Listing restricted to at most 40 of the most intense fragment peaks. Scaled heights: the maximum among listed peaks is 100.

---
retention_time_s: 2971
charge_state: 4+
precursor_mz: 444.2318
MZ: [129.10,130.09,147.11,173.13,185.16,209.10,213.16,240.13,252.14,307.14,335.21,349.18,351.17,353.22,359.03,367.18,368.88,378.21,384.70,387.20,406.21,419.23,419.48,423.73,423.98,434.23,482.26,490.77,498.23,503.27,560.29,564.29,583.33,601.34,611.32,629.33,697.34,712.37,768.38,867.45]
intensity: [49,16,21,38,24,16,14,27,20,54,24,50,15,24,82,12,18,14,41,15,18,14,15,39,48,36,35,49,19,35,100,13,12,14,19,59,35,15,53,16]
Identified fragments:
147.11,y1
307.14,y2
406.21,y3
503.27,y4
252.14,y4^2
560.29,y5
697.34,y6
349.18,y6^2
768.38,y7
384.70,y7^2
867.45,y8
434.23,y8^2
490.77,y9^2
564.29,y10^2
129.10,y1-H2O
130.09,y1-NH3
240.13,b2-H2O
353.22,b3-H2O
482.26,b4-H2O
629.33,b5-H2O
185.16,int LV-CO
209.10,int AH
213.16,int LV
Leading candidate: EKLEFM(+15.99)LVAHGPVC(+57.02)K
How sure: 0.99
Elemental formula: C79H128N20O22S2
Explained intensity: 66%
Protein's organism: Homo sapiens
Neutral mass: 1772.898 Da

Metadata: The sample comes from Homo sapiens. Sample conditions: strain: U2OS; treatment: untreated; time: 0 h; extract: His10-SUMO-2 conjugate purification (denaturing). The digestion used trypsin. The fragments were produced by HCD.